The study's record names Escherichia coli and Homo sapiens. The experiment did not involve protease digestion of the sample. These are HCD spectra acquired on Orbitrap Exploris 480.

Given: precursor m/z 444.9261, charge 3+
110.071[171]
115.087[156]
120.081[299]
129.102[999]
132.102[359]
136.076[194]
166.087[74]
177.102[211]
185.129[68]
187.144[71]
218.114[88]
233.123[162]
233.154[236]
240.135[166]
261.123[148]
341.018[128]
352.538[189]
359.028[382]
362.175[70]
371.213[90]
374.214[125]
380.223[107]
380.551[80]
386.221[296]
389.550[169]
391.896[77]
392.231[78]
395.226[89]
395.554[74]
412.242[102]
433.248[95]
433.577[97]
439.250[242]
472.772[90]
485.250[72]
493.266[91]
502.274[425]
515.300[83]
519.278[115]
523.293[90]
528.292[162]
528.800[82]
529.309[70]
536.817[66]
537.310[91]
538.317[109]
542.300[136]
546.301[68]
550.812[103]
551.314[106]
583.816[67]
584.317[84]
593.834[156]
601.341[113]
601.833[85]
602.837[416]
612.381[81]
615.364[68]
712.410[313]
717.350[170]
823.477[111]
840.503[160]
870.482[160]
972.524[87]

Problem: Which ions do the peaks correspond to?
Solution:
y(1) 132.102
imm Y 136.076
b(2)-H2O 240.135
b(7)-NH3++ 412.242
precursor-NH3+++ 439.250
y(4) 493.266
y(9)-H2O++ 529.309
y(9)++ 538.317
b(9)-NH3++ 542.300
b(9)++ 550.812
b(9)++ iso1 551.314
y(10)-H2O++ 593.834
b(10)++ 601.341
y(10)++ 602.837
b(6) 712.410
b(7)-NH3 823.477
b(7) 840.503

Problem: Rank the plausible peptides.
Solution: KEGRQIKPYTL (prob. 0.99)

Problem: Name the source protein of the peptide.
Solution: Proteasome subunit beta type-3 (PSMB3, P49720, Homo sapiens), residues 77 to 87.